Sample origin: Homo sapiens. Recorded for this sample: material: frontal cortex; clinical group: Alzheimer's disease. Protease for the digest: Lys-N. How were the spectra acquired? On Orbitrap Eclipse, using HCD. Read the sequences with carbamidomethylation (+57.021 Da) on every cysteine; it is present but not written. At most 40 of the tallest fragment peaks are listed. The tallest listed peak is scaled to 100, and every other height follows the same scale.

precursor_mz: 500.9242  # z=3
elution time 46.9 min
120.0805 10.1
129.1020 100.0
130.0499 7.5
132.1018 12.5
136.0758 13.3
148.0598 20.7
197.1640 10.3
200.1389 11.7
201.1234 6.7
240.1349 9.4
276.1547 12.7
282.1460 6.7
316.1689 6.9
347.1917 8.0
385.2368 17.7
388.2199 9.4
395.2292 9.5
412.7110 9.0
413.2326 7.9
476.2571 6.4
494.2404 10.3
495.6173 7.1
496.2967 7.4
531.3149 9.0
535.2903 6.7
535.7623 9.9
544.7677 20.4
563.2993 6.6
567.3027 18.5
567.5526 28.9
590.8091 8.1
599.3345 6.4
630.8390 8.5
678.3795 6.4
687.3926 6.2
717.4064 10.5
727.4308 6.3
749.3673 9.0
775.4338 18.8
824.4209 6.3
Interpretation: KRPNPCAYTPPSL (90%)
Elemental formula: C66H105N19O19S; Error: -3.1 ppm; Share of listed intensity explained: 24%; Measured neutral mass: 1499.751 Da; Order not fixed by the main ion series: K1-N4, P5-A7, P10-S12
Peak assignments: 132.1018 y1+ | 413.2326 y4+ | 496.2967 b4+ | 824.4209 b7+ | 412.7110 b7++ | 494.2404 b8++ | 544.7677 b9++ | 201.1234 y2-H2O+ | 395.2292 y4-H2O+ | 535.7623 b9-H2O++ | 282.1460 int. PPS | 136.0758 Imm-Y
Likely interfering peptide: KIEVEKPFAIAKE (3+), giving 148.0598 y1+ | 276.1547 y2+ | 347.1917 y3+ | 531.3149 y5+ | 599.3345 b5+ | 678.3795 y6+ | 727.4308 b6+ | 775.4338 y7+